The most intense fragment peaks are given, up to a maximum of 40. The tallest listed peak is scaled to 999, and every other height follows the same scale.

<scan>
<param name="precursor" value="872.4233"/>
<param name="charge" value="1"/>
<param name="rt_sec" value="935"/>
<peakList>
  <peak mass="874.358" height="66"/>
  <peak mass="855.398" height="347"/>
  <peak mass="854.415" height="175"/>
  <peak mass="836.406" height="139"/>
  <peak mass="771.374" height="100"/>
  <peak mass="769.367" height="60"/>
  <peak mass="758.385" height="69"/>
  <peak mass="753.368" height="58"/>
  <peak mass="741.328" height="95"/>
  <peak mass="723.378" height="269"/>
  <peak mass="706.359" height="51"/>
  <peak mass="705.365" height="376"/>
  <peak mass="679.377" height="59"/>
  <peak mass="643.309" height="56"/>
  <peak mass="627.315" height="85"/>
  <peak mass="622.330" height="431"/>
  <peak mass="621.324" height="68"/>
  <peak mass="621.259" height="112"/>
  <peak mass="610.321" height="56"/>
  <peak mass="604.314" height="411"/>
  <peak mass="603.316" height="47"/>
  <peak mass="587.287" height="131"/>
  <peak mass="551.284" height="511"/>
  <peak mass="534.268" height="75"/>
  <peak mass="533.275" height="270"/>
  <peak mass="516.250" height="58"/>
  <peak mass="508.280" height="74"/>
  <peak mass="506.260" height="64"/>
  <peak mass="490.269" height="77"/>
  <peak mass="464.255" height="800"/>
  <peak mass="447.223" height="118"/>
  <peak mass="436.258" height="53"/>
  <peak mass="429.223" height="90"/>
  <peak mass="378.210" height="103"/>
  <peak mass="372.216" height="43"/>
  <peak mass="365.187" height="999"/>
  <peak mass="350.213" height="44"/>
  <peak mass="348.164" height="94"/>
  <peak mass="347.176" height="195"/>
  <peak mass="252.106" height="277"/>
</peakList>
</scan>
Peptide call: NHLVSATM
Reliability: 0.99
Modifications: none
Assigned peaks: [(621.324, "y6"), (758.385, "y7"), (252.106, "b2"), (365.187, "b3"), (464.255, "b4"), (551.284, "b5"), (622.330, "b6"), (723.378, "b7"), (603.316, "y6-18"), (447.223, "b4-17"), (533.275, "b5-18"), (534.268, "b5-17"), (604.314, "b6-18"), (705.365, "b7-18"), (706.359, "b7-17"), (436.258, "a4"), (854.415, "parent-18"), (855.398, "parent-17"), (350.213, "int HLV")]

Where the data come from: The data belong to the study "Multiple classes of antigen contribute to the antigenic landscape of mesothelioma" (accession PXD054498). The specimen is from Homo sapiens. Sample details: material: pleural effusion cells; clinical group: epithelioid malignant pleural mesothelioma; extract: HLA class I peptides (W6/32 immunoprecipitation). The peptides went into the measurement without being digested by a protease. Spectra from Bruker Daltonics timsTOF series.